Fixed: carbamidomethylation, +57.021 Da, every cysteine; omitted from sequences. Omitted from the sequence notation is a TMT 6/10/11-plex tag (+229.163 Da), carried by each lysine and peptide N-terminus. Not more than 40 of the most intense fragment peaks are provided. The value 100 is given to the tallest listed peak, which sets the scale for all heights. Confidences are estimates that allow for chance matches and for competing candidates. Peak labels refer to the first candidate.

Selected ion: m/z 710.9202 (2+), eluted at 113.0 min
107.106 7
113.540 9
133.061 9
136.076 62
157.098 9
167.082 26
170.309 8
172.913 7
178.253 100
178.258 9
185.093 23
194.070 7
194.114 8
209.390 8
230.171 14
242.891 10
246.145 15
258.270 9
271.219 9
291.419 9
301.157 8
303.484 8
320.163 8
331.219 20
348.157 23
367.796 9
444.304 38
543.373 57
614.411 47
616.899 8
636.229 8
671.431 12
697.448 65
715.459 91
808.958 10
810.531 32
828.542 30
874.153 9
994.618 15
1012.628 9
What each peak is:
- y1, 133.061
- imm(Y), 136.076
- int(PS-CO), 157.098
- int(PS-H2O), 167.082
- int(PS), 185.093
- whole tag, 230.171
- y2, 246.145
- b1, 331.219
- int(PSY), 348.157
- b2, 444.304
- b3, 543.373
- b4, 614.411
- b5-H2O, 697.448
- b5, 715.459
- b6-H2O, 810.531
- b6, 828.542
- b8-H2O, 994.618
- b8, 1012.628
First choice: TLVATLPSYLN
Conf.: firm
PTMs: only the fixed ones | Molecular formula: C63[13C]4H110N13[15N]O19 | Calculated monoisotopic mass: 1419.8176 Da | Mass error: +5.8 ppm | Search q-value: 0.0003 | Precursor neutral mass: 1419.826 Da | Cleavage: one end was not made by the enzyme | Stretches of unproven order: P7-S8

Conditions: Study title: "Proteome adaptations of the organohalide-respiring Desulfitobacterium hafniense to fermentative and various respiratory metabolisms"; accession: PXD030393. Taxon: Desulfitobacterium hafniense DCB-2. Sample conditions: strain: DCB-2; material: cells; extract: OFF-Gel peptide fraction; fraction: 04. The sample was digested using trypsin. Acquired on Orbitrap Fusion Lumos with HCD.